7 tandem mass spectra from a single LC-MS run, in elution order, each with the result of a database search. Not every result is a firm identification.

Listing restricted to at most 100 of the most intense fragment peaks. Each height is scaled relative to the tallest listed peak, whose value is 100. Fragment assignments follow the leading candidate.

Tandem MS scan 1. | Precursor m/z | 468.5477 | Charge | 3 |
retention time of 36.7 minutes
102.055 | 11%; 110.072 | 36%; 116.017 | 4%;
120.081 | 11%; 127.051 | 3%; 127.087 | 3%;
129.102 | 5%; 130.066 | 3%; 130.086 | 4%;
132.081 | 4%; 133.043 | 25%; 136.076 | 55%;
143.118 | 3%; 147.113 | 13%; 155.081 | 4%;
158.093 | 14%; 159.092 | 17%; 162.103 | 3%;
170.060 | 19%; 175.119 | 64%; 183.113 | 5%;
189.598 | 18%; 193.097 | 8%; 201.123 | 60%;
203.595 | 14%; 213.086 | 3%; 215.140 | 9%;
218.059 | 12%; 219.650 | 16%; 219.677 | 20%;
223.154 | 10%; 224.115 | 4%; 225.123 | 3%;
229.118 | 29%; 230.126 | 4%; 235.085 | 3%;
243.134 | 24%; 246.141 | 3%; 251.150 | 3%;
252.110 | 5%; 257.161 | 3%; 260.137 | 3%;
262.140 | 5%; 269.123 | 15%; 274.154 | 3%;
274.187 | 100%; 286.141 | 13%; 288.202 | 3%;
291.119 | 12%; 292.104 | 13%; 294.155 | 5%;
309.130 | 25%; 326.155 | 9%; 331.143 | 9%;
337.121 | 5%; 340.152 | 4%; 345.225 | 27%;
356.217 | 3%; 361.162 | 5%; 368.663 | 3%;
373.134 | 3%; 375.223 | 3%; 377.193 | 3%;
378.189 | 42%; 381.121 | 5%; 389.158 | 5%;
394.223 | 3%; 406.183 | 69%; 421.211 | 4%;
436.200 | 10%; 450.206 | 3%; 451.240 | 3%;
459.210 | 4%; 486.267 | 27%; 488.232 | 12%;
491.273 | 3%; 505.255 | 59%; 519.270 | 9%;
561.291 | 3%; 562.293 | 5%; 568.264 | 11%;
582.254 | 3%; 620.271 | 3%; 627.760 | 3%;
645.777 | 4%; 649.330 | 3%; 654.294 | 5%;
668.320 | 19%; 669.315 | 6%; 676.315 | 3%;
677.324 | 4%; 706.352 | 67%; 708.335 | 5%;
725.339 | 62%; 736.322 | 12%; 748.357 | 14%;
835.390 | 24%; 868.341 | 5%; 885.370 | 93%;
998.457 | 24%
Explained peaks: y1 +R (175.119); y2 +L (288.202); y3 +G (345.225); y4 +C[+57.0215] (505.255); y5 +Y (668.320); y6 +G (725.339); y7 +C[+57.0215] (885.370); y8 +I (998.457); y9²⁺ +H (568.264); y11³⁺ +GN (436.200); b2 +PG (155.081); b3 +N (269.123); b4 +H (406.183); b4²⁺ (203.595); b5 +I (519.270); b5²⁺ (260.137); b6²⁺ +C[+57.0215] (340.152); b7 +G (736.322); b7²⁺ (368.663); y1-NH3 (158.093); y4-NH3 (488.232); y7-NH3 (868.341); b4-NH3 (389.158); b6-H2O²⁺ (331.143); a2 (127.087); a4 (378.189); a5 (491.273); internal C[+57.0215]G (218.059); internal HI-CO (223.154); internal NH-CO (224.115); internal HI (251.150); internal NH (252.110); internal GNH (309.130); internal C[+57.0215]GY (381.121); imm H (110.072); imm C(cam) (133.043); imm Y (136.076)
Ranked matches:
1) PGNHIC[+57.0215]GYC[+57.0215]GLR - high, 99%
PTMs: carbamidomethylation on C6 and carbamidomethylation on C9
Matched intensity: 53%
Backbone bonds with an ion: 11 of 11
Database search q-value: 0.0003
Organism: Drosophila melanogaster
Neutral mass: 1402.621 Da

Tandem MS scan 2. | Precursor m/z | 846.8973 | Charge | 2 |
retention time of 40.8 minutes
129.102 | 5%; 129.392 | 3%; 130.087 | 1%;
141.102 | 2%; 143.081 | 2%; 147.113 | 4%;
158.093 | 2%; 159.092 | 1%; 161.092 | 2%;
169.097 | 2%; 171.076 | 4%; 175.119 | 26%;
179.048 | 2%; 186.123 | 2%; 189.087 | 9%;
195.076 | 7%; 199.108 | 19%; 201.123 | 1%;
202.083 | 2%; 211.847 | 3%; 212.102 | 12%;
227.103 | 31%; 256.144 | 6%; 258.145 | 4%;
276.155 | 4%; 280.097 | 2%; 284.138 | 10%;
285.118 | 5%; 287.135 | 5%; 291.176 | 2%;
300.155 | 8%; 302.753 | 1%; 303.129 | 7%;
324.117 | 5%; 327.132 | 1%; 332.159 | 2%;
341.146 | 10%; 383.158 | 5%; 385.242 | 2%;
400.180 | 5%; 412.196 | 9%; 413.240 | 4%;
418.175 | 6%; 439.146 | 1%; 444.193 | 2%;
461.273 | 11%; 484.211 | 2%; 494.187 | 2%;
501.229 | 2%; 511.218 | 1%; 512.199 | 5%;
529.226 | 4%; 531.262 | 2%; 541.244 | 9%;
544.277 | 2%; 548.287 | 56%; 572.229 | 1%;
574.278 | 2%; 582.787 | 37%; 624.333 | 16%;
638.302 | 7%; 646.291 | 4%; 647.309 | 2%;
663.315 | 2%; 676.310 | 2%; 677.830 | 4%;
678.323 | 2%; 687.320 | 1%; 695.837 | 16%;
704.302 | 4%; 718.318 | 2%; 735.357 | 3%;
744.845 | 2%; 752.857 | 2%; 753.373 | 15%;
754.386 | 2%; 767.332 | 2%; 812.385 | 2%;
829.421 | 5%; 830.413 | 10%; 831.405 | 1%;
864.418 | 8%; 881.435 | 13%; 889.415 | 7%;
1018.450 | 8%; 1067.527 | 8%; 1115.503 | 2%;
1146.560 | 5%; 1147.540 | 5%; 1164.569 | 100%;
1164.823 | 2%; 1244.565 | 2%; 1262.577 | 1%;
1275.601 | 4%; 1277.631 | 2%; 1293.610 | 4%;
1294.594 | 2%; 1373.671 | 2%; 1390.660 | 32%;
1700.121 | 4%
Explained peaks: y1 +K (147.113); y2 +E (276.155); y3 +K[+57.0215] (461.273); y4 +Y (624.333); y5 +E (753.373); y6 +Q (881.435); y8 +PW (1164.569); y8²⁺ (582.787); y9 +E (1293.610); y9²⁺ (647.309); y10 +P (1390.660); y10²⁺ (695.837); y11²⁺ +N (752.857); b2 +TS (189.087); b3 +N (303.129); b4 +P (400.180); b5 +E (529.226); y1-H2O (129.102); y1-NH3 (130.087); y2-H2O (258.145); y8-H2O (1146.560); y8-NH3 (1147.540); y8-NH3²⁺ (574.278); y9-H2O (1275.601); y9-H2O²⁺ (638.302); y10-NH3²⁺ (687.320); b2-H2O (171.076); b3-H2O (285.118); b4-NH3 (383.158); b5-H2O (511.218); b5-NH3 (512.199); a2 (161.092); a5 (501.229); internal PE-CO (199.108); internal SN (202.083); internal NP (212.102); internal PE (227.103); internal PW-CO (256.144); internal PW (284.138); internal NPE (341.146); internal PWQ (412.196); internal EPWQ (541.244); internal PWQEY (704.302); internal PEPWQE (767.332); internal PWQEYK[+57.0215] (889.415); imm W (159.092)
Ranked matches:
1) TSNPEPWQEYK[+57.0215]EK - medium, 75%
Neutral mass: 1691.780 Da

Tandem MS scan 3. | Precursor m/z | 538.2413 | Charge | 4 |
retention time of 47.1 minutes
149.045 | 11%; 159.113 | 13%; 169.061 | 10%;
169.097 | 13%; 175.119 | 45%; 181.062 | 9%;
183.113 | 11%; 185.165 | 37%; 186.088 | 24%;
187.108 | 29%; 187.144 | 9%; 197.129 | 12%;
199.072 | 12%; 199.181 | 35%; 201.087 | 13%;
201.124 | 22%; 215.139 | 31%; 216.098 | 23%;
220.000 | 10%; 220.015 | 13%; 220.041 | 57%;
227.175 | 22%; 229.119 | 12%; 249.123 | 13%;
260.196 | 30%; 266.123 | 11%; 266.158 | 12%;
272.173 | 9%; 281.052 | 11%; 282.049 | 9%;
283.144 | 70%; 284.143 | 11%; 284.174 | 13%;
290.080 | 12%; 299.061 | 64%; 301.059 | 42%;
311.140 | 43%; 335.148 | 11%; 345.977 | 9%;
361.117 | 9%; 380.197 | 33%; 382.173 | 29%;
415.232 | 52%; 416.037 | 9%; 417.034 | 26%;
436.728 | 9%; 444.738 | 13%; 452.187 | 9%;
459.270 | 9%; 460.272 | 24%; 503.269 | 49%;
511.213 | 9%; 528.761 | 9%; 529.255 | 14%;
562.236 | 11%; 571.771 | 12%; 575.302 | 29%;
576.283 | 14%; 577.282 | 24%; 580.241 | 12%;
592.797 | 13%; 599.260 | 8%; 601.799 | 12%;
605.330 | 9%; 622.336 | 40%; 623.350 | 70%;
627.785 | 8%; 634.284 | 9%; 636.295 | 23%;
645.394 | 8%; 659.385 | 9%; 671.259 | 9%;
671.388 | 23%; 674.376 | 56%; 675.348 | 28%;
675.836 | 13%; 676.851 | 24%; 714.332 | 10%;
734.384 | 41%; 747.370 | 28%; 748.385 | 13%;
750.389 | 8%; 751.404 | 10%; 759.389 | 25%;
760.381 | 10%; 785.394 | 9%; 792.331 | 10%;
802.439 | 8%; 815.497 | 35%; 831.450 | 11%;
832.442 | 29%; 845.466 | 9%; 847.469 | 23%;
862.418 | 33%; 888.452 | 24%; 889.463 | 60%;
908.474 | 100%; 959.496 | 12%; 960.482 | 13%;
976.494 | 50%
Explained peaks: y2 +HK (284.174); y5 +PEL (623.350); y6 +Q (751.404); y7 +H (888.452); y7²⁺ (444.738); y8 +A (959.496); y10²⁺ +EN (601.799); b2 +YF (311.140); b3 +A (382.173); b4 +E (511.213); b5 +C[+57.0215] (671.259); y2-H2O (266.158); y5-H2O (605.330); y6-NH3 (734.384); y9-NH3²⁺ (528.761); y10-H2O²⁺ (592.797); a2 (283.144); y7 13C (889.463)
Ranked matches:
1) YFAEC[+57.0215]EFENAHQPELHK isolated at M+1 - fairly high, 95%
PTMs: carbamidomethylation on C5
Matched intensity: 21%
Backbone bonds with an ion: 10 of 16
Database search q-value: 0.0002
Neutral mass: 2148.936 Da (M+1 peak)

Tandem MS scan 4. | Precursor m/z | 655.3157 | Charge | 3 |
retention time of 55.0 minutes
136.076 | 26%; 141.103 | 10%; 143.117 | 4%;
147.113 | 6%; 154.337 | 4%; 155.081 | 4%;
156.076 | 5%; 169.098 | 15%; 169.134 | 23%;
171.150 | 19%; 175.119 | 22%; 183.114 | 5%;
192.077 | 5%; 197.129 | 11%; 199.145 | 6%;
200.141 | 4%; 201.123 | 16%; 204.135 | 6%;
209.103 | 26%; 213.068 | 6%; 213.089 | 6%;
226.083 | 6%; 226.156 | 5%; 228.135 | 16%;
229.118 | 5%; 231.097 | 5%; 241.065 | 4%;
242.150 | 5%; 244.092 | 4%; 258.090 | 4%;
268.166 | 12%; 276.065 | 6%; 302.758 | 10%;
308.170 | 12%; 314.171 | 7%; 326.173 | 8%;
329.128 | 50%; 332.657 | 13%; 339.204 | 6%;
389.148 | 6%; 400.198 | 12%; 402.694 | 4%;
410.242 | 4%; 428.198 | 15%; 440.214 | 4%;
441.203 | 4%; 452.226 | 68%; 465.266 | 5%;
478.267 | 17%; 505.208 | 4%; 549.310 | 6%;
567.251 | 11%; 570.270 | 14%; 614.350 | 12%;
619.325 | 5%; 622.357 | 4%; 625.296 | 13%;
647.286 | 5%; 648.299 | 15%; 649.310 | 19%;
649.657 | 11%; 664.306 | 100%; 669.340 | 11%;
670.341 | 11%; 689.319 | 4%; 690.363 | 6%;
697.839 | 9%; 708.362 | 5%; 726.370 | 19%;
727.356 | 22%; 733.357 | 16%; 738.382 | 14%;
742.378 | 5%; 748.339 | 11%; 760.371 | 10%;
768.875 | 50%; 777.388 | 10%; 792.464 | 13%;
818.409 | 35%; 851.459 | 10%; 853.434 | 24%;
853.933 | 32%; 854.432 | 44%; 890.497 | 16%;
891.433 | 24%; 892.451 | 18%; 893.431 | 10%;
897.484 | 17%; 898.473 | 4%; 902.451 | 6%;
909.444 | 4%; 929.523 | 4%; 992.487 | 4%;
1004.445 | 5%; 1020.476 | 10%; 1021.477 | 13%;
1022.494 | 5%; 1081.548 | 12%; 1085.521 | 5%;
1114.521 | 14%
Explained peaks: none made
Ranked matches: no confident match
Neutral mass: 1962.925 Da

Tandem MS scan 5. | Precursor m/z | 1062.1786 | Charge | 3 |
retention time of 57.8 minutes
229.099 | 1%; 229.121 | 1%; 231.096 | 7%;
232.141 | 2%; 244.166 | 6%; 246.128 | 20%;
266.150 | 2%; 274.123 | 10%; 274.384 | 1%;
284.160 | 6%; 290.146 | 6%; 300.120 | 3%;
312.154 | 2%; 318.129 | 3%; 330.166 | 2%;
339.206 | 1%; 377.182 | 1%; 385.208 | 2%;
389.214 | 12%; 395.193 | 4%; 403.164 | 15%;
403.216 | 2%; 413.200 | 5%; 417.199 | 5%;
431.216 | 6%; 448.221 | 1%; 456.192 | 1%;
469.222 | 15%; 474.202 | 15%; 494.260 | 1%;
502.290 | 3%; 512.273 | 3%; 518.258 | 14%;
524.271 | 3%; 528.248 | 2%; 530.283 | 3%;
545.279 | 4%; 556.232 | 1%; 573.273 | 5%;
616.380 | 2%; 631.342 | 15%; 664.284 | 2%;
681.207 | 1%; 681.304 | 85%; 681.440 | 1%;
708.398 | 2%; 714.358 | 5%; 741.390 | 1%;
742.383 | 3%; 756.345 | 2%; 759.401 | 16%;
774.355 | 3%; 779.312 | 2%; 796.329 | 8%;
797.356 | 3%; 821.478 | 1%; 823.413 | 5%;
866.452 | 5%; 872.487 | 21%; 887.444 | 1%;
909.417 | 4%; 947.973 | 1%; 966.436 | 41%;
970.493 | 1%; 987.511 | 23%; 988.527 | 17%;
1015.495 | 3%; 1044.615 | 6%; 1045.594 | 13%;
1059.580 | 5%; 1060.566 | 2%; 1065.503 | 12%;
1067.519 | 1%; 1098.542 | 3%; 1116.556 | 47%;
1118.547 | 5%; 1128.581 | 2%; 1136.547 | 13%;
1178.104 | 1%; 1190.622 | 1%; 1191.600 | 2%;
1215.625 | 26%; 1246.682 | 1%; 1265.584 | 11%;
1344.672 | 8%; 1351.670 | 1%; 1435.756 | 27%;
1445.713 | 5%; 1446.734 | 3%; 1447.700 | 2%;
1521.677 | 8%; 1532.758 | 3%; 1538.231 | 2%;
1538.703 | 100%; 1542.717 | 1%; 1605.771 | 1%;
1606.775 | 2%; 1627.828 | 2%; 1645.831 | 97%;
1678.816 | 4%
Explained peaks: none made
Ranked matches: none found
Neutral mass: 3183.514 Da

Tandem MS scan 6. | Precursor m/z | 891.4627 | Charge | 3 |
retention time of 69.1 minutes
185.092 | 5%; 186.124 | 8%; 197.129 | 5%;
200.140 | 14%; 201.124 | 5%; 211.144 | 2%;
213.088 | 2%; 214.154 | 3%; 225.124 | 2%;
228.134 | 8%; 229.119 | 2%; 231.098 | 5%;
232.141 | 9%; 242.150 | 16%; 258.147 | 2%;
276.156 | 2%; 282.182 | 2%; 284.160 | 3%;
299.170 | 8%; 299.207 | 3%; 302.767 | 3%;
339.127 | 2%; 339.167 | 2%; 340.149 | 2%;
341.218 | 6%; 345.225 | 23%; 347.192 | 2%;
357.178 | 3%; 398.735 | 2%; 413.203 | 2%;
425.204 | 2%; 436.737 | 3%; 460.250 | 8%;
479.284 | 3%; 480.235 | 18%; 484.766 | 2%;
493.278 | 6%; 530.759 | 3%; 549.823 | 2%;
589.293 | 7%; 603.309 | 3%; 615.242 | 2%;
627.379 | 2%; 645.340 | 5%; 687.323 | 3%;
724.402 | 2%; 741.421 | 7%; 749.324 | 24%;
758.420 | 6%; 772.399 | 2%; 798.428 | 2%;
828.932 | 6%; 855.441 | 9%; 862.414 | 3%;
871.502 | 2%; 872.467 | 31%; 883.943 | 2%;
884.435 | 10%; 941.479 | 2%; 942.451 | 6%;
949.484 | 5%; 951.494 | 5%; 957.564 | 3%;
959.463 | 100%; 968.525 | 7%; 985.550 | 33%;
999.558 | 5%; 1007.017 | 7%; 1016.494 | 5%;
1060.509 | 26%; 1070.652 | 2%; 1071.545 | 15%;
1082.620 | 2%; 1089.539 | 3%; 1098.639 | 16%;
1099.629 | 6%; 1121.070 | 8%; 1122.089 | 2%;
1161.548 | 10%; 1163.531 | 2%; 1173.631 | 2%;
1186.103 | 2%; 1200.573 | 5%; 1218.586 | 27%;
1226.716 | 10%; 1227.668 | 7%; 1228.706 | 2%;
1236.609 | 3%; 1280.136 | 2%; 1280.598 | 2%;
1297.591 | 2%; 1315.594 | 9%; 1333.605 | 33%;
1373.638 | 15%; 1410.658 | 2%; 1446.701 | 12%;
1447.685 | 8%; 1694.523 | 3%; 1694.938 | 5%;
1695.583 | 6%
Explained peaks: y2 +GR (232.141); y3 +I (345.225); y4 +D (460.250); y5 +E (589.293); y6 +C[+57.0215] (749.324); y7 +I (862.414); y8 +P (959.463); y8²⁺ (480.235); y9 +T (1060.509); y9²⁺ (530.759); y10 +T (1161.548); y11 +G (1218.586); y12 +D (1333.605); y13 +L (1446.701); b2 +NL (228.134); b3 +L (341.218); b5 +K[+57.0215]T (627.379); b6 +N (741.421); b7 +M (872.467); b7²⁺ (436.737); b8 +L (985.550); b8²⁺ (493.278); b9 +L (1098.639); b9²⁺ (549.823); y11-H2O (1200.573); y12-H2O (1315.594); b6-NH3 (724.402); b7-NH3 (855.441); b8-NH3 (968.525); b8-NH3²⁺ (484.766); b14-NH3²⁺ (798.428); a2 (200.140); internal LD-CO (201.124); internal PI (211.144); internal LQ-CO (214.154); internal LD (229.119); internal LQ (242.150); internal LK[+57.0215] (299.207); internal QLD (357.178); internal PIC[+57.0215]ED (615.242)
Ranked matches:
1) NLLK[+57.0215]TNMLLQLDGTTPIC[+57.0215]EDIGR - medium, 75%
Neutral mass: 2671.366 Da

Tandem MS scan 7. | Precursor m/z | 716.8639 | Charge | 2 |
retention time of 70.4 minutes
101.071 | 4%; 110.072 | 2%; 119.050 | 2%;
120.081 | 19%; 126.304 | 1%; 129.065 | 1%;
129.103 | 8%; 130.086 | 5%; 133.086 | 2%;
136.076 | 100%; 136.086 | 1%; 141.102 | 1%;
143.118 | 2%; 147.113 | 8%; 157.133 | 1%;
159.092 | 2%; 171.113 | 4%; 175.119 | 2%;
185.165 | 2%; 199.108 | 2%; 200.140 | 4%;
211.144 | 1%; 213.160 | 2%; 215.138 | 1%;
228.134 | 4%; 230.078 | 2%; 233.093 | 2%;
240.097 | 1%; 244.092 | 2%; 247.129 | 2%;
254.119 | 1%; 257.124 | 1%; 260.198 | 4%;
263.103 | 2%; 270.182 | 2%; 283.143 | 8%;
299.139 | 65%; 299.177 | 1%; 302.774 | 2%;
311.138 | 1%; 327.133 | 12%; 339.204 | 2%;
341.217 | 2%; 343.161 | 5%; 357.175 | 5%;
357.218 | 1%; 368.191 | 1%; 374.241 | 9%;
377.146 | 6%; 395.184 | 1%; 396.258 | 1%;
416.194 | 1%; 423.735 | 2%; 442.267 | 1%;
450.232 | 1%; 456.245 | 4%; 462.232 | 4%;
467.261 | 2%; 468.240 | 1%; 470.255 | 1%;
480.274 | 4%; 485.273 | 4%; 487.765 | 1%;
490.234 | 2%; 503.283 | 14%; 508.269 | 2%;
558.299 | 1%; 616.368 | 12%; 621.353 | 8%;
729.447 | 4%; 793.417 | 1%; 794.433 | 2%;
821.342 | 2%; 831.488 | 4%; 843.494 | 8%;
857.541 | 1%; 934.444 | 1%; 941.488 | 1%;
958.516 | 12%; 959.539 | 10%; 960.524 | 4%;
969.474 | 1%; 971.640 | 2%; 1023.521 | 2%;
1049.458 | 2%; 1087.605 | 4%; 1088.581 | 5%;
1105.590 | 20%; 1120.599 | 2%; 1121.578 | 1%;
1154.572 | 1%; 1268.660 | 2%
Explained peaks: y1 +K (147.113); y2 +L (260.198); y3 +N (374.241); y4 +E (503.283); y5 +I (616.368); y6 +L (729.447); y7 +N (843.494); y8 +D (958.516); y9 +F (1105.590); y10 +Y (1268.660); b2 +YY (327.133); y1-H2O (129.103); y1-NH3 (130.086); y4-H2O (485.273); y8-NH3 (941.488); a2 (299.139); internal NL-CO (200.140); internal NL (228.134); internal DN (230.078); internal EN (244.092); internal FD (263.103); internal YF-CO (283.143); internal YF (311.138); internal NLI (341.217); internal DNL (343.161); internal IEN (357.175); internal FDN (377.146); internal DNLI (456.245); imm F (120.081); imm Y (136.076)
Ranked matches:
1) YYFDNLIENLK isolated at M+1 - high, 99%
PTMs: none
Matched intensity: 73%
Backbone bonds with an ion: 10 of 10
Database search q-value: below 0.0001
Neutral mass: 1431.713 Da (M+1 peak)

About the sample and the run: Organism of origin: Drosophila melanogaster. The study examines how the CELF family RNA-binding protein Bruno 1 (Bru1) controls myofibril assembly, growth and maturation and a developmental splicing transition in Drosophila indirect flight muscle. Whole-proteome label-free mass spectrometry compared control (w1118) and bru1 mutant (bru1M2) flight muscle at 72 h after puparium formation and in 1-day adults, with 4 biological replicates per genotype, alongside mRNA-Seq. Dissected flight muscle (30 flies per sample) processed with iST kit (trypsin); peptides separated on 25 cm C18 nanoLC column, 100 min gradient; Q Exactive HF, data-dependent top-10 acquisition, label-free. Conditions of this sample: material: flight muscle. enzyme=trypsin. Spectra were recorded on Q Exactive HF using HCD fragmentation.